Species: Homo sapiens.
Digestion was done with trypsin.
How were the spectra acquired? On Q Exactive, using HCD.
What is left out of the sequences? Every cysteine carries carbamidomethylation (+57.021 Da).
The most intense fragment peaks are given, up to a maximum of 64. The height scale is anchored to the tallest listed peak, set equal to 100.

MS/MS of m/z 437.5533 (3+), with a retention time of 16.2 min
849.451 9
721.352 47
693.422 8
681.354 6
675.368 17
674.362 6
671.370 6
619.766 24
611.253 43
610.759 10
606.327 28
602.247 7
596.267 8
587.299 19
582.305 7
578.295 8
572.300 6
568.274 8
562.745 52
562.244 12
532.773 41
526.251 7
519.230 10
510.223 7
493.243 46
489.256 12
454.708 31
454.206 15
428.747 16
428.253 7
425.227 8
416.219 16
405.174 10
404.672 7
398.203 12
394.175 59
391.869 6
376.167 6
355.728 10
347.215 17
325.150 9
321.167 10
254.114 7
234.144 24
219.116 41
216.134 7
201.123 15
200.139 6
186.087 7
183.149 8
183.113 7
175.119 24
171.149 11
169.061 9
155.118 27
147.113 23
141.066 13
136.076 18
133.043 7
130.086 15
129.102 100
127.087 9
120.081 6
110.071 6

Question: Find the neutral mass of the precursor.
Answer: 1309.638 Da. Working: subtract the proton mass 1.00728 from the m/z, then multiply by 3.

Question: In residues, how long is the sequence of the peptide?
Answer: Number of residues: 12.

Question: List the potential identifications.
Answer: {"M[Oxidation]VSGAKDLVCSK": "very high, 99%"}

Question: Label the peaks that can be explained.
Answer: 129.102 (y1-H2O), 130.086 (y1-NH3), 133.043 (imm. C(cam)), 147.113 (y1), 183.113 (b2-CH4SO), 216.134 (y2-H2O), 219.116 (a2), 234.144 (y2), 376.167 (y3-H2O), 394.175 (y3), 398.203 (b5-CH4SO), 416.219 (y7-H2O++), 425.227 (y7++), 428.253 (internal AKDL), 489.256 (y9++), 493.243 (y4), 532.773 (y10++), 582.305 (y11++), 606.327 (y5), 721.352 (y6), 849.451 (y7)

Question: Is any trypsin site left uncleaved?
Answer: 1; cleavage was missed after K6.